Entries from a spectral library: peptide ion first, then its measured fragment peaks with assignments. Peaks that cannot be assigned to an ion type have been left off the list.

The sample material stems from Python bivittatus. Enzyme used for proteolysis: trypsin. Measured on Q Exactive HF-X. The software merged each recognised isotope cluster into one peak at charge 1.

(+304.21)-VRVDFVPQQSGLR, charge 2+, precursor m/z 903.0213
- 175.119 = 4 y1+
- 404.283 = 1 b1+
- 757.452 = 1 b4-NH3+
- 768.399 = 1 y7-NH3+
- 774.479 = 8 b4+
- 785.426 = 2 y7+
- 894.015 = 2 parent-H2O++
- 992.620 = 1 a6+
- 1003.589 = 1 b6-NH3+
- 1020.615 = 3 b6+
- 1031.562 = 7 y9+
- 1373.785 = 1 b9+
- 1517.838 = 1 b11+
- 1805.032 = 100 parent+
Estimated probability: 99%